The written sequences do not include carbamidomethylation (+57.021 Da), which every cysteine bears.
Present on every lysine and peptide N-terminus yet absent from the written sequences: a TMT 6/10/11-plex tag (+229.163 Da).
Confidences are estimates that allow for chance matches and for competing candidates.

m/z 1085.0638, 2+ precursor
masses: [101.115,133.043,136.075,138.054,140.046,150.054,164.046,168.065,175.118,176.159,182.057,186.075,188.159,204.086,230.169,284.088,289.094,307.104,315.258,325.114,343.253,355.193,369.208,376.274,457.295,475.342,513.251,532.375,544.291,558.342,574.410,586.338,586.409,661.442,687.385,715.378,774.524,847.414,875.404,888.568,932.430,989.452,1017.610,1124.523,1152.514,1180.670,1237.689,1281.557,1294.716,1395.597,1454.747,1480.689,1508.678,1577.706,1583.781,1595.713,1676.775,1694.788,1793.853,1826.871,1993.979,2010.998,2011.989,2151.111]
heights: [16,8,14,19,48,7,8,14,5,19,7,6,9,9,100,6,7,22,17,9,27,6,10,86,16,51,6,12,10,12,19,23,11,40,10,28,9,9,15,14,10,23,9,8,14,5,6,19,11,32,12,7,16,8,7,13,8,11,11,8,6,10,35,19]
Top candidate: LNEECGGYENISVVK
Estimated probability: 99%
Mods: only the fixed ones
Matched intensity: 69%
Cleavages seen: 14 of 14
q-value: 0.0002
Taxon: Nematostella vectensis
Precursor neutral mass: 2168.113 Da
Order not shown by the fragments: none
Peaks accounted for: y_1+ (376.274), y_2+ (475.342), y_3+ (574.410), y_4+ (661.442), y_5+ (774.524), y_6+ (888.568), y_7+ (1017.610), y_8+ (1180.670), y_9+ (1237.689), y_10+ (1294.716), y_11+ (1454.747), y_12+ (1583.781), y_14+ (1826.871), b_1+ (343.253), b_2+ (457.295), b_3+ (586.338), b_4+ (715.378), b_5+ (875.404), b_6+ (932.430), b_7+ (989.452), b_8+ (1152.514), b_9+ (1281.557), b_10+ (1395.597), b_11+ (1508.678), b_12+ (1595.713), b_13+ (1694.788), b_14+ (1793.853), b_12-H2O+ (1577.706), b_13-H2O+ (1676.775), a_1+ (315.258), a_3+ (558.342), a_4+ (687.385), a_5+ (847.414), a_8+ (1124.523), a_11+ (1480.689), C(cam) immonium (133.043), Y immonium (136.075), cleaved tag (230.169)

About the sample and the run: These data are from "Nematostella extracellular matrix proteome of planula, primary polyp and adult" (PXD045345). Sampled organism(s): Nematostella vectensis. The sample: material: decellularized mesoglea (extracellular matrix). The protein sample was treated with trypsin for digestion. Acquisition instrument: Q Exactive.